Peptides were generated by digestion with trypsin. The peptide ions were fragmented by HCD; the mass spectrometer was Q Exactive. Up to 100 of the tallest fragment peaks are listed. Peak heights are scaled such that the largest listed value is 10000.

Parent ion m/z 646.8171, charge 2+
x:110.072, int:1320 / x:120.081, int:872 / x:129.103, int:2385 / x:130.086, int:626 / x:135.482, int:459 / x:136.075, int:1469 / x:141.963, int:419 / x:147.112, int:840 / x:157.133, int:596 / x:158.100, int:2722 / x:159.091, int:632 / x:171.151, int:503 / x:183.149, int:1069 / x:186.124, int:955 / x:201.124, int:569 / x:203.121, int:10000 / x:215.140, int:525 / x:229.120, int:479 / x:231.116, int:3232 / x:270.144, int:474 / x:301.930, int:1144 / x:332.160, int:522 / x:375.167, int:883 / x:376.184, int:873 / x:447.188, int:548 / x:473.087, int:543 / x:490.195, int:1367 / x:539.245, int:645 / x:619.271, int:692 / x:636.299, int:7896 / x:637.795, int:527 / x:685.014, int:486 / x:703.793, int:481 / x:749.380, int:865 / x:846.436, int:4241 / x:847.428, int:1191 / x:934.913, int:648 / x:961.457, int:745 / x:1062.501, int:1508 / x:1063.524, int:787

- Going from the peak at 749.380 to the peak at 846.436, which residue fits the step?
  Gap: 97.056 | Match: proline (P) | Residue mass: 97.053

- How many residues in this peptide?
  The peptide is 11 residues long.

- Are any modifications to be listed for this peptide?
  Modifications to report: none.

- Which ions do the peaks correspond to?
  a2 203.121, y5 636.299, y7 846.436, b2 231.116, y1-18 129.103, y9 1062.501, immonium Y 136.075, PYND internal 490.195, PYN internal 375.167, y3 376.184, y6 749.380, y1 147.112, y8 961.457, y5-17 619.271, y4 539.245, y1-17 130.086, VT internal 201.124, b4 447.188, b3 332.160

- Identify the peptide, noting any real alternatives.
  #1 MVTDPLPYNDK, probability 99%